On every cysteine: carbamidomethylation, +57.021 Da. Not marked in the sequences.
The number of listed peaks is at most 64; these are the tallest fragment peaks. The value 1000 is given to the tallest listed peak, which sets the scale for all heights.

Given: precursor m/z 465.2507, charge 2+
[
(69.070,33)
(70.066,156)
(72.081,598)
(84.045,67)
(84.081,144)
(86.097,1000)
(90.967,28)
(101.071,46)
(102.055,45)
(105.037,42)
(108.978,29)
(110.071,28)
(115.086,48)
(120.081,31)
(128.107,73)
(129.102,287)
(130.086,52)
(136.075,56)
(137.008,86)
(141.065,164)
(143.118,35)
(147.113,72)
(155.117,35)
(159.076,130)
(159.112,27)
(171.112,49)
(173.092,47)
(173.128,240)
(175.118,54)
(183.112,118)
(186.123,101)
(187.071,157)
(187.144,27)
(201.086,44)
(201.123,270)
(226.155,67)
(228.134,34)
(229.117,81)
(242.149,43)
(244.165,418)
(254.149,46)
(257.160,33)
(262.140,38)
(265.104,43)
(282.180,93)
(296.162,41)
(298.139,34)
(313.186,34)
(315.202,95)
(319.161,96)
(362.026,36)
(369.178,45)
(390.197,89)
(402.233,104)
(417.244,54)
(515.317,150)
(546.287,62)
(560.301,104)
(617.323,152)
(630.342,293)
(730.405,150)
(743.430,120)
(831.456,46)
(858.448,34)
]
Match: ADIDISAPK
Confidence in the match: confident, 99%
Could also be: none in contention
Modifications: none
Molecular formula: C40H68N10O15
Monoisotopic mass: 928.4866 Da
Precursor error: +0.3 ppm
Observed mass: 928.487 Da
Order not fixed by the main ion series: none
Fragment ions:
immonium P	70.066
immonium K-NH3	84.081
immonium L/I	86.097
y1-H2O	129.102
y1-NH3	130.086
y1	147.113
a2	159.076
b2	187.071
y2-H2O	226.155
y2	244.165
y3	315.202
y4	402.233
y5	515.317
y6	630.342
y7	743.430
y8	858.448

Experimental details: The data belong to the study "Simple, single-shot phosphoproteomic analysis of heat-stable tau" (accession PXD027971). The study covers Macaca mulatta and Rattus norvegicus. Sample conditions: material: dorsolateral prefrontal cortex; time: 25.3 years of age; age group: aged; extract: heat-stable fraction, total lysate (unenriched). The digest was prepared with trypsin. The peptides were measured on Q Exactive.